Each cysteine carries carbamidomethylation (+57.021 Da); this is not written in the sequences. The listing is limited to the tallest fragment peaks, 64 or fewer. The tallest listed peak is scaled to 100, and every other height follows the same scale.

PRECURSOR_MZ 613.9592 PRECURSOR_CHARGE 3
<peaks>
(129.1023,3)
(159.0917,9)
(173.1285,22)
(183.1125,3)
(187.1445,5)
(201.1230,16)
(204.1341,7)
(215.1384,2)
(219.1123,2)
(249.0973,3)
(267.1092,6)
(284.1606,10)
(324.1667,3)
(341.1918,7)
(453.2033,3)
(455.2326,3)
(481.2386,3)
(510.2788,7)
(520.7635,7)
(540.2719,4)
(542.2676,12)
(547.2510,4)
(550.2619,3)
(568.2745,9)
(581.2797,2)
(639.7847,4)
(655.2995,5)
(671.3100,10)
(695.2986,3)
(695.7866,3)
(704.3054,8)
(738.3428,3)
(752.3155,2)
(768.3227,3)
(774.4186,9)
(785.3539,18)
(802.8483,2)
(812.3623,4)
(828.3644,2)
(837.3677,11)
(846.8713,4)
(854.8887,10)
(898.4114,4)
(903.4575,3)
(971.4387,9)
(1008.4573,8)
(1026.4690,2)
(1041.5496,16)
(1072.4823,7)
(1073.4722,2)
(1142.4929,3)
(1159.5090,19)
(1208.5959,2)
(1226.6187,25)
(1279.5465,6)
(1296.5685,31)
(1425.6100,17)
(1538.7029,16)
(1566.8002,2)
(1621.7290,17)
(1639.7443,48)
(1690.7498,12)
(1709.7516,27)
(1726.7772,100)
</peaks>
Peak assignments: 204.1341: y2 +GK; 341.1918: y3 +H; 455.2326: y4 +N; 542.2676: y5 +S; 671.3100: y6 +E; 785.3539: y7 +N; 971.4387: y8 +W; 1072.4823: y9 +T; 1159.5090: y10 +S; 1296.5685: y11 +H; 1425.6100: y12 +E; 1538.7029: y13 +I; 1639.7443: y14 +T; 547.2510: y14+++; 1726.7772: y15 +S; 201.1230: b2 +IS; 129.1023: y1-H2O; 324.1667: y3-NH3; 768.3227: y7-NH3; 1142.4929: y10-NH3; 1279.5465: y11-NH3; 639.7847: y11-H2O++; 704.3054: y12-H2O++; 1621.7290: y14-H2O; 1709.7516: y15-NH3; 854.8887: y15-H2O++; 183.1125: b2-H2O; 284.1606: b3-H2O; 173.1285: a2; 187.1445: TI-CO internal; 215.1384: TI internal; 249.0973: EH-H2O internal; 267.1092: EH internal; 481.2386: TIEH internal; 159.0917: Imm-W
Ranking:
1. ISTIEHSTWNESNHGK (firm)
Molecular formula: C78H118N24O28 | Share of listed intensity explained: 75% | Bond coverage: 14 of 15 | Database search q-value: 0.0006 | Cleavage: one end was not made by the enzyme

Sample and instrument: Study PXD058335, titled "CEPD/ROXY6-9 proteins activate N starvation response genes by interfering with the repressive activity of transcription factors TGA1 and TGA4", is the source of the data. The biological material was derived from Arabidopsis thaliana. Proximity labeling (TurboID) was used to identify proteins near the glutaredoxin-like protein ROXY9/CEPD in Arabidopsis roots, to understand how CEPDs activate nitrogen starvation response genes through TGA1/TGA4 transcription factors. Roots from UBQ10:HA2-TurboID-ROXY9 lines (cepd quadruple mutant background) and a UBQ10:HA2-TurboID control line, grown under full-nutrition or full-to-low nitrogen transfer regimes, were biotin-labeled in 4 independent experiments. Recorded for this sample: strain: Col-0; material: root; treatment: biotin 150 µM, 1 h; extract: streptavidin pull-down of biotinylated proteins. Protease: trypsin. What were the spectra measured on? Q Exactive HF. Multiply charged fragments may be listed at their singly charged m/z, since the data were charge-deconvoluted.